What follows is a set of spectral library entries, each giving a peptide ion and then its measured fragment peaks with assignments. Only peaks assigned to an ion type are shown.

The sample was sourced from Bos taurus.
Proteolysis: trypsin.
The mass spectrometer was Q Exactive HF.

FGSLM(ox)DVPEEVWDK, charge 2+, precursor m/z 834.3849
#1 120.081	12 "immonium F"
#2 129.103	5 "y1-H2O"
#3 130.087	4 "y1-NH3"
#4 147.113	9 "y1"
#5 159.092	4 "immonium W"
#6 205.097	10 "b2"
#7 261.127	5 "internal-LM(ox)"
#8 262.140	15 "y2"
#9 263.071	7 "internal-M(ox)D"
#10 274.118	12 "b3-H2O"
#11 292.129	23 "b3"
#12 356.144	9 "internal-PEE"
#13 362.137	7 "internal-M(ox)DV"
#14 376.152	6 "internal-LM(ox)D"
#15 448.219	27 "y3"
#16 455.213	12 "internal-VPEE"
#17 463.186	5 "internal-SLM(ox)D"
#18 488.251	6 "b5-CH4SO"
#19 547.288	12 "y4"
#20 603.274	4 "b6-CH4SO"
#21 641.294	5 "internal-PEEVW"
#22 649.263	5 "b6-H2O"
#23 667.273	6 "b6"
#24 676.329	8 "y5"
#25 702.343	6 "b7-CH4SO"
#26 738.350	5 "a7"
#27 748.338	6 "b7-H2O"
#28 756.320	10 "internal-PEEVWD"
#29 766.341	5 "b7"
#30 902.424	100 "y7"
#31 1001.498	14 "y8"
#32 1116.516	22 "y9"
#33 1199.555	9 "y10-CH4SO"
#34 1263.556	12 "y10"
Confidence: secure, 99%